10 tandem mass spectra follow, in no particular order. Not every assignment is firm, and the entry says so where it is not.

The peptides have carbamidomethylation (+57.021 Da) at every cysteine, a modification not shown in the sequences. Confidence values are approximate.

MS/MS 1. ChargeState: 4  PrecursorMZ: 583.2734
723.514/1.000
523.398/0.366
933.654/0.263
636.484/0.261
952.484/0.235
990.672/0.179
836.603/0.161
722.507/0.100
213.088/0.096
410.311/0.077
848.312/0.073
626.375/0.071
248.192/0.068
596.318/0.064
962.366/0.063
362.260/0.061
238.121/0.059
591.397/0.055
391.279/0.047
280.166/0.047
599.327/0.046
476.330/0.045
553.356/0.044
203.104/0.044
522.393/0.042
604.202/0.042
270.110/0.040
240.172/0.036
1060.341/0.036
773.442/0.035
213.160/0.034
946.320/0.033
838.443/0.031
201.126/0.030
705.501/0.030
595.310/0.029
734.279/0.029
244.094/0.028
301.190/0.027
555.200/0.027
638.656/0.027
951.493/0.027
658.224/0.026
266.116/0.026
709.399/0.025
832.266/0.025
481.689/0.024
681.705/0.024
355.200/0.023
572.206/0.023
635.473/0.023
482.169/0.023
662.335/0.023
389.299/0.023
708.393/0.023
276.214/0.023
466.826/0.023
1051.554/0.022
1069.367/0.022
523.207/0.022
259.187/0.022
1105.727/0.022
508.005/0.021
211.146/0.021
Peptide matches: {"ETADS(+79.97)HENNM(+15.99)DGPISLIR(+6.02)PK(+4.03)": "65%", "ET(+79.97)ADSHENNM(+15.99)DGPISLIR(+6.02)PK(+4.03)": "35%"}
Positional isomers that this scan does not fully resolve.
What each peak is (top candidate):
* 248.192 = y2
* 410.311 = y3
* 523.398 = y4
* 636.484 = y5
* 723.514 = y6
* 362.260 = y6++
* 836.603 = y7
* 933.654 = y8
* 990.672 = y9
* 553.356 = y10++
* 638.656 = y16+++
* 705.501 = y6-H2O
* 213.088 = b2-H2O
* 832.266 = b7-H2O
* 1060.341 = b9-H2O
* 604.202 = b10-H2O++
* 203.104 = a2
* 201.126 = int(IS)
* 211.146 = int(PI)
* 244.094 = int(EN)
* 270.110 = int(DGP)
* 276.214 = int(IR(+6.02))
* 355.200 = int(GPIS)
* 389.299 = int(LIR(+6.02))
* 476.330 = int(SLIR(+6.02))

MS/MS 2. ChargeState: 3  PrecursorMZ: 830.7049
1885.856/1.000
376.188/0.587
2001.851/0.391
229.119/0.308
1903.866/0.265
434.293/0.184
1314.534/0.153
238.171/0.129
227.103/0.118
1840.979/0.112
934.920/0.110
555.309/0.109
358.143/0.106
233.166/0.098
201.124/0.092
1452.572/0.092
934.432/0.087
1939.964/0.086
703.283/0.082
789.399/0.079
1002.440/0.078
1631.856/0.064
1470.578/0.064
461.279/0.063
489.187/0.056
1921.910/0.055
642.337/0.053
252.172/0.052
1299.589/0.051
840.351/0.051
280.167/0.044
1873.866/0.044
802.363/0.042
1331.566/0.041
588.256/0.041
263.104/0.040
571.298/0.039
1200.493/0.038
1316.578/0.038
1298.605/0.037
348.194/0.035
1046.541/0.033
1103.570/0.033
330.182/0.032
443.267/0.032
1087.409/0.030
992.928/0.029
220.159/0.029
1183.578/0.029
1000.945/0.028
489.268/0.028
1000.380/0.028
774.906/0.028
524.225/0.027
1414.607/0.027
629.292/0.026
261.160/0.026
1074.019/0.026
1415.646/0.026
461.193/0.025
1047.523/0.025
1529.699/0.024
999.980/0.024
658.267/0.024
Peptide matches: {"LDFLPEMMVDHCSLNSS(+79.97)PVSK(+4.03)": "75%", "LDFLPEMMVDHCSLNS(+79.97)SPVSK(+4.03)": "15%"}
Positional isomers that this scan does not fully resolve.
What each peak is (top candidate):
* 238.171 = y2
* 434.293 = y4
* 802.363 = y7
* 1299.589 = y11
* 1414.607 = y12
* 2001.851 = y17
* 229.119 = b2
* 376.188 = b3
* 489.268 = b4
* 220.159 = y2-H2O
* 1903.866 = y17-H3PO4
* 992.928 = y17-NH3++
* 201.124 = a2
* 348.194 = a3
* 461.279 = a4
* 358.143 = int(PEM)
* 489.187 = int(PEMM)
* 588.256 = int(PEMMV)
* 703.283 = int(PEMMVD)

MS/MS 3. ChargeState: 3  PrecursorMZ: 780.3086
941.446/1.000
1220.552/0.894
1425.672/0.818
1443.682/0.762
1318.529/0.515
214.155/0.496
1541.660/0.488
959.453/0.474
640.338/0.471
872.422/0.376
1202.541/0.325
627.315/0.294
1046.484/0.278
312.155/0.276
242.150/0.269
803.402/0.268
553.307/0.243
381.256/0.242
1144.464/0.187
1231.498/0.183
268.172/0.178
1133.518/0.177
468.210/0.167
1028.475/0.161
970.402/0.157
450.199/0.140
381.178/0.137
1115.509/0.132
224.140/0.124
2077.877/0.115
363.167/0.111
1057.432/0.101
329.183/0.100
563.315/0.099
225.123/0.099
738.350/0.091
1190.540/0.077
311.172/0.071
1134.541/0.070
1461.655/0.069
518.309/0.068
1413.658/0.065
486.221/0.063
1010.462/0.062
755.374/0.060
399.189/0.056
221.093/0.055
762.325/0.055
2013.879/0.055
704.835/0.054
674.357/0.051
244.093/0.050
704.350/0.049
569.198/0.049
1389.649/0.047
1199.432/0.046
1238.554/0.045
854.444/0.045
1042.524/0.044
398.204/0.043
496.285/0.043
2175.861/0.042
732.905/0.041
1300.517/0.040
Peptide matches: {"YGGDSDHPS(+79.97)DGETSVQPM(+15.99)MTK(+4.03)": "35%", "YGGDS(+79.97)DHPSDGETSVQPMM(+15.99)TK(+4.03)": "25%", "YGGDS(+79.97)DHPSDGETSVQPM(+15.99)MTK(+4.03)": "20%", "anything else": "20%"}
Positional isomers that this scan does not fully resolve.
What each peak is (top candidate):
* 627.315 = y5
* 755.374 = y6
* 854.444 = y7
* 1042.524 = y9
* 2175.861 = y20
* 221.093 = b2
* 563.315 = y5-CH4SO
* 738.350 = y6-NH3
* 2077.877 = y20-H3PO4
* 1199.432 = b12-H3PO4

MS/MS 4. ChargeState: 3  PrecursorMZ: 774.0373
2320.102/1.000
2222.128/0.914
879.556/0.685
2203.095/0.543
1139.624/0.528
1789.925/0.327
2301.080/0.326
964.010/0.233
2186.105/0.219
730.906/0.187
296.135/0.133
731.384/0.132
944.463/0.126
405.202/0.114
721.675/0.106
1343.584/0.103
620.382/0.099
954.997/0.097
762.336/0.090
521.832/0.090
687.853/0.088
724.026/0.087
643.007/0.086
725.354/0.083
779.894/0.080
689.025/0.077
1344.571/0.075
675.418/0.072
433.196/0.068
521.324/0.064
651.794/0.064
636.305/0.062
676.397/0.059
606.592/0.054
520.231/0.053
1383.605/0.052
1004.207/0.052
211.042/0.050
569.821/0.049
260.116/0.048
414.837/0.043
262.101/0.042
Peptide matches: {"GTHHSQNPSPGSSS(+79.97)PR(+6.02)PSVVGR(+6.02)": "80%", "anything else": "20%"}
What each peak is:
* 620.382 = y6
* 879.556 = y8
* 687.853 = y13++
* 779.894 = y15++
* 944.463 = y18++
* 296.135 = b3
* 433.196 = b4
* 520.231 = b5
* 762.336 = b7
* 730.906 = y15-H3PO4++
* 1789.925 = y18-H3PO4
* 964.010 = y19-H3PO4++
* 1343.584 = b14-H3PO4
* 405.202 = a4
* 2320.102 = precursor

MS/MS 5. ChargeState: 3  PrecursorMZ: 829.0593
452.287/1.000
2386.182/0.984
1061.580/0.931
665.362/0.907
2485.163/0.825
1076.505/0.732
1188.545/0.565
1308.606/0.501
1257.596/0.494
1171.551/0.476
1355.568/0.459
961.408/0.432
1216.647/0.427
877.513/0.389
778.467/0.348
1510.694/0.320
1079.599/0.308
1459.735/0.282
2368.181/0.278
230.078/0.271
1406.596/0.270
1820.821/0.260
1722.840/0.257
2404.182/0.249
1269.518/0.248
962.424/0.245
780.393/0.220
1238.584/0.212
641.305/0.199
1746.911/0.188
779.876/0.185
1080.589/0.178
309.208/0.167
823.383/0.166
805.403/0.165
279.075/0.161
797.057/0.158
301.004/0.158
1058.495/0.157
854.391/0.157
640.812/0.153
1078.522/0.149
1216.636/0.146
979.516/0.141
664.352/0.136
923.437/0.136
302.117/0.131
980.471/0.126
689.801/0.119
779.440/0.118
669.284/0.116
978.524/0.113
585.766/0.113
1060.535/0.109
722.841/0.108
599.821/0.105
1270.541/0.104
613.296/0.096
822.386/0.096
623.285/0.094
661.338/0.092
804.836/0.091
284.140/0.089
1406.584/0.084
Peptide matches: {"LSS(+79.97)ESHHGGSPIHW(+15.99)VLPAGMSAK(+4.03)": "85%", "anything else": "15%"}
What each peak is:
* 309.208 = y3
* 665.362 = y7
* 877.513 = y9
* 1079.599 = y10
* 1216.647 = y11
* 1269.518 = b12
* 1406.584 = b13
* 804.836 = b14++
* 1820.821 = b16
* 1061.580 = y10-H2O
* 599.821 = y11-H2O++
* 1746.911 = y17-H2O
* 623.285 = b6-H3PO4
* 961.408 = b10-H3PO4
* 1171.551 = b12-H3PO4
* 1308.606 = b13-H3PO4
* 1510.694 = b14-H3PO4
* 1722.840 = b16-H3PO4
* 823.383 = precursor-NH3+++
* 2485.163 = precursor

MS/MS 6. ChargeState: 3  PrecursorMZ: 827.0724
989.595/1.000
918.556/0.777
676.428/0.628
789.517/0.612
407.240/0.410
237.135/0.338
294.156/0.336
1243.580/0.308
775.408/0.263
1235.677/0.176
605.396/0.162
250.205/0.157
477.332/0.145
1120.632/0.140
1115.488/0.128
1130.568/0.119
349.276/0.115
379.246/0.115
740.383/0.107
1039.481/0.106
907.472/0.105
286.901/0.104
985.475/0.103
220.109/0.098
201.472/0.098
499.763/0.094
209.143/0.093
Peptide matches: {"VHGLPTTS(+79.97)PSGMNMAELAQQVVK(+4.03)": "75%", "VHGLPTT(+79.97)SPSGMNMAELAQQVVK(+4.03)": "10%", "VHGLPTTSPS(+79.97)GMNMAELAQQVVK(+4.03)": "5%", "VHGLPT(+79.97)TSPSGMNMAELAQQVVK(+4.03)": "5%"}
Positional isomers that this scan does not fully resolve.
What each peak is (top candidate):
* 250.205 = y2
* 349.276 = y3
* 477.332 = y4
* 605.396 = y5
* 676.428 = y6
* 789.517 = y7
* 918.556 = y8
* 989.595 = y9
* 1120.632 = y10
* 237.135 = b2
* 294.156 = b3
* 407.240 = b4
* 775.408 = b8-H3PO4
* 209.143 = a2
* 379.246 = a4

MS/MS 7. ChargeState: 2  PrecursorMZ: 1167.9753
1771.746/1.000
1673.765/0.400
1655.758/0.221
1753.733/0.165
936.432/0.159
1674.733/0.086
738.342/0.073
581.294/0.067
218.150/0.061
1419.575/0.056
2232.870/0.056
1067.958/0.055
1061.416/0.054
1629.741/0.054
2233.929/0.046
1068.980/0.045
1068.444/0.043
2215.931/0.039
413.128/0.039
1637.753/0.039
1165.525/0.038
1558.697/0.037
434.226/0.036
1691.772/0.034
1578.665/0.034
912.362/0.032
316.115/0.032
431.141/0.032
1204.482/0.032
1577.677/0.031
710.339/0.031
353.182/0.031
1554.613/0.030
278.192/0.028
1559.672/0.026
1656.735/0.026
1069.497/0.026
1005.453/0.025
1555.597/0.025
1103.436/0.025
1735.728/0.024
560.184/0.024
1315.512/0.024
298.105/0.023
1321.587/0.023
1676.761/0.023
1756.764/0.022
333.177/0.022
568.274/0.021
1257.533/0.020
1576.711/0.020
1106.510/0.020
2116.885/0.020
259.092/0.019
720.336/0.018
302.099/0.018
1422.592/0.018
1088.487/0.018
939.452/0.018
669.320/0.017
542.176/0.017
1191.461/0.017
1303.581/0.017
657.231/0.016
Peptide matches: {"EDGEEPPGTSQTSPEEFT(+79.97)DAK(+4.03)": "40%", "EDGEEPPGTSQTS(+79.97)PEEFTDAK(+4.03)": "25%", "anything else": "35%"}
Positional isomers that this scan does not fully resolve.
What each peak is (top candidate):
* 1103.436 = y20++
* 302.099 = b3
* 431.141 = b4
* 560.184 = b5
* 657.231 = b6
* 912.362 = b9
* 1315.512 = b13
* 1191.461 = y10-NH3
* 413.128 = b4-H2O
* 542.176 = b5-H2O

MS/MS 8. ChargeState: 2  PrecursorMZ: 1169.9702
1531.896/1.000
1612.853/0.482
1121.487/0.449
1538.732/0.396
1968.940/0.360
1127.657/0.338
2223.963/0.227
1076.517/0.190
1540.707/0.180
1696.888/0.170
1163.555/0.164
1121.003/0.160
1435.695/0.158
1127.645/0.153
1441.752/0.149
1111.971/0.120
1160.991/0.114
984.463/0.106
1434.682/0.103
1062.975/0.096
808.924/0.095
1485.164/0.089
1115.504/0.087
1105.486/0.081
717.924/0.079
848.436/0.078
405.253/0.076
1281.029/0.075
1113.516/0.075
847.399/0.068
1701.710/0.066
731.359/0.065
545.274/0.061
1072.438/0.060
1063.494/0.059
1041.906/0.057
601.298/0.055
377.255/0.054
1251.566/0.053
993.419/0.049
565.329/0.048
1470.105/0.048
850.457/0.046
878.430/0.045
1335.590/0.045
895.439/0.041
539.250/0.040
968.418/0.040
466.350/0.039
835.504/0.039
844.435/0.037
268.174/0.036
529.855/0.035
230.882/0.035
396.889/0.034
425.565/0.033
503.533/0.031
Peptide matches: {"LGS(+79.97)PDSTS(+79.97)PSSSPTFWNYSR(+6.02)": "40%", "LGSPDST(+79.97)S(+79.97)PSSSPTFWNYSR(+6.02)": "15%", "LGS(+79.97)PDST(+79.97)SPSSSPTFWNYSR(+6.02)": "15%", "LGSPDS(+79.97)TS(+79.97)PSSSPTFWNYSR(+6.02)": "10%", "anything else": "20%"}
Positional isomers that this scan does not fully resolve.
What each peak is (top candidate):
* 268.174 = y2
* 545.274 = y4
* 731.359 = y5
* 878.430 = y6
* 1076.517 = y8
* 1163.555 = y9
* 1434.682 = y12
* 539.250 = b6-H3PO4
* 1121.003 = precursor-H3PO4++
* 1435.695 = y12 M+1

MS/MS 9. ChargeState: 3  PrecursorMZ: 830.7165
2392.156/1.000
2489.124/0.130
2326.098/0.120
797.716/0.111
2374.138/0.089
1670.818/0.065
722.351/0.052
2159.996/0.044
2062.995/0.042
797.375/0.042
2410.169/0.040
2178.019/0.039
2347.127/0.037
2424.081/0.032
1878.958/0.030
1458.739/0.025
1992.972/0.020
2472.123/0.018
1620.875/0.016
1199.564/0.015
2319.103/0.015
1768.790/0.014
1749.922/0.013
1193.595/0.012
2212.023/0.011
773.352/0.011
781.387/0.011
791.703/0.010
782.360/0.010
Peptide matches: {"TLDS(+79.97)DEER(+6.02)PR(+6.02)PAPPDWSHMR(+6.02)": "55%", "T(+79.97)LDSDEER(+6.02)PR(+6.02)PAPPDWSHMR(+6.02)": "35%"}
Positional isomers that this scan does not fully resolve.
What each peak is (top candidate):
* 722.351 = y5
* 1199.564 = y10
* 1458.739 = y12
* 1620.875 = y13
* 1749.922 = y14
* 1878.958 = y15
* 1768.790 = b15
* 2062.995 = y17-H3PO4
* 2178.019 = y18-H3PO4
* 1193.595 = b10-H3PO4
* 1670.818 = b15-H3PO4
* 2212.023 = b19-H3PO4

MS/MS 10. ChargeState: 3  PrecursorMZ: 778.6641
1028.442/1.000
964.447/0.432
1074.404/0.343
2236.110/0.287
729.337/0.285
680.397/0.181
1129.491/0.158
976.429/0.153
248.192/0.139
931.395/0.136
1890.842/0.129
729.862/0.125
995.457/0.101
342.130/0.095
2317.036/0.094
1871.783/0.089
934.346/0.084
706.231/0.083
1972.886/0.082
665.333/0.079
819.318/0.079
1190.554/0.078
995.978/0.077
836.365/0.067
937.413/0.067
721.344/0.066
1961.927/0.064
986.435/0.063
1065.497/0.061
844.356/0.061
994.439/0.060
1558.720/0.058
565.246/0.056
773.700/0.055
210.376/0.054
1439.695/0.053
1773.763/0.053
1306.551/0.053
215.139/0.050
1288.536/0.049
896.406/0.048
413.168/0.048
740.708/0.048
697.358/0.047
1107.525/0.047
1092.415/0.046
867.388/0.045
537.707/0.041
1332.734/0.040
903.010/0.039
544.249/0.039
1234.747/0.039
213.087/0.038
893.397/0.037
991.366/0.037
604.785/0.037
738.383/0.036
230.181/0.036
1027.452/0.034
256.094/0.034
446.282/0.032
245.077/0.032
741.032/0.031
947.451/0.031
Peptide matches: {"R(+6.02)SS(+79.97)ECLDGTLTPSDGQSM(+15.99)ER(+6.02)": "55%", "R(+6.02)S(+79.97)SECLDGTLTPSDGQSM(+15.99)ER(+6.02)": "45%"}
Positional isomers that this scan does not fully resolve.
What each peak is (top candidate):
* 544.249 = y4
* 729.337 = y6
* 844.356 = y7
* 931.395 = y8
* 1028.442 = y9
* 1129.491 = y10
* 565.246 = y10++
* 706.231 = b5
* 819.318 = b6
* 934.346 = b7
* 991.366 = b8
* 1092.415 = b9
* 1306.551 = b11
* 665.333 = y6-CH4SO
* 867.388 = y8-CH4SO
* 964.447 = y9-CH4SO
* 1065.497 = y10-CH4SO
* 721.344 = b6-H3PO4
* 836.365 = b7-H3PO4
* 893.397 = b8-H3PO4
* 994.439 = b9-H3PO4
* 1074.404 = b9-H2O
* 537.707 = b9-H2O++
* 1107.525 = b10-H3PO4
* 1288.536 = b11-H2O
* 604.785 = b11-H3PO4++
* 215.139 = int(TL)

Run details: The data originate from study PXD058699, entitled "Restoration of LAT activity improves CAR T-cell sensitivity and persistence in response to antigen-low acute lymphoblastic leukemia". Taxon: Homo sapiens. Digestion enzyme: trypsin. The mass spectrometer used for acquisition was Q Exactive HF-X. The peak lists were processed by MaxQuant, which moves fragments of known charge to their 1+ m/z.